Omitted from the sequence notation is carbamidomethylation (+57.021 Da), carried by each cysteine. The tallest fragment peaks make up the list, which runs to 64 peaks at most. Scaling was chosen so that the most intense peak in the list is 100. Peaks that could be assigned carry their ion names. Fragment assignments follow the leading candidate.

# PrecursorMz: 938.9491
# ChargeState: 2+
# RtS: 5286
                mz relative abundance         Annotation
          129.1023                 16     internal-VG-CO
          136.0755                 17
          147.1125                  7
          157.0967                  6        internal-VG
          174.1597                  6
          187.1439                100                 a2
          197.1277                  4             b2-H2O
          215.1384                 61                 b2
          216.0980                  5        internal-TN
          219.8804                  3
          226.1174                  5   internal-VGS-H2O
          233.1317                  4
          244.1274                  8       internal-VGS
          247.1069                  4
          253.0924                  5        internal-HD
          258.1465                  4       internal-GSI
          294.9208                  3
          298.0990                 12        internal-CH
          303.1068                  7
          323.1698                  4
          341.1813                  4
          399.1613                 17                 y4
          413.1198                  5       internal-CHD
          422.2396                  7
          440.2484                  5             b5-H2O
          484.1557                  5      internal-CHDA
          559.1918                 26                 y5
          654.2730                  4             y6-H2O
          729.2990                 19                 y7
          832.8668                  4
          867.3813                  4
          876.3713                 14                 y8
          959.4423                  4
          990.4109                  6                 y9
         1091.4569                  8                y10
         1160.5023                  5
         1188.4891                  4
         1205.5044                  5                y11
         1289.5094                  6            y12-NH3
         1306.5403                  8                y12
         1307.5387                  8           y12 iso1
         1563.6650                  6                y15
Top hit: TIVGSITNTNFGICHDAG - near certain, 99%
Modified residues: only the fixed ones
Theoretical neutral mass: 1875.8785 Da
Error: +2.7 ppm
Backbone bonds with an ion: 10 of 17
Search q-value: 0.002
Measured neutral mass: 1875.884 Da
Order not shown by the fragments: T1-I2, G4-I6, G12-I13, H15-G18

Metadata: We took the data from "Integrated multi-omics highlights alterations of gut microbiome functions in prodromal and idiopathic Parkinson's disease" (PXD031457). Experimental condition: organism: human gut metagenome; material: feces. Digest: trypsin. MS instrument: Q Exactive HF.